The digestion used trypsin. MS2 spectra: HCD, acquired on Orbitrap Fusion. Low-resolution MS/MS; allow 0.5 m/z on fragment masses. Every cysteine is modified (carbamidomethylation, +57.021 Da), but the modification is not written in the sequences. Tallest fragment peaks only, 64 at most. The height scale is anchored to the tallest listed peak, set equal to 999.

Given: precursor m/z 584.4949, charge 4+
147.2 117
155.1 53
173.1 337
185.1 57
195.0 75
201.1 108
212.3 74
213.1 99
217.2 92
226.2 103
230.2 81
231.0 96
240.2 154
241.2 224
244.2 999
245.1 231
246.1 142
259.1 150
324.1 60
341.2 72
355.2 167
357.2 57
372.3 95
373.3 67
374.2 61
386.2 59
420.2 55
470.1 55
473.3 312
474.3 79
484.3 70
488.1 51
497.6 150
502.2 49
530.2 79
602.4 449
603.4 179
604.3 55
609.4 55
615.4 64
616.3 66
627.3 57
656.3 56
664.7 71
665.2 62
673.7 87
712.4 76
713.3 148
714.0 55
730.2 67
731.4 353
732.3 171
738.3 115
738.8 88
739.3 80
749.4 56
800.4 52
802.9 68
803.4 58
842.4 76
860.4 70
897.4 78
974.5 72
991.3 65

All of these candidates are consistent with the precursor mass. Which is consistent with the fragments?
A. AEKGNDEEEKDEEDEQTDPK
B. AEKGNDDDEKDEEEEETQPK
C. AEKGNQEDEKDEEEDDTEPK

Candidate B. In terms of matched b and y ions, the counts are 14 for A, 20 for B and 11 for C.

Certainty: 0.99
What each peak is:
147.2 → y1
173.1 → a2
201.1 → b2
226.2 → y2-H2O
244.2 → y2
355.2 → y3-NH3
372.3 → y3
386.2 → b4
473.3 → y4
474.3 → y4 M+1
497.6 → y12(3+)
602.4 → y5
603.4 → y5 M+1
609.4 → b11(2+)
615.4 → b6
673.7 → b12(2+)
713.3 → b7-NH3
731.4 → y6
732.3 → y6 M+1
738.3 → b13(2+)
802.9 → b14(2+)
842.4 → y7-H2O
860.4 → y7
974.5 → b9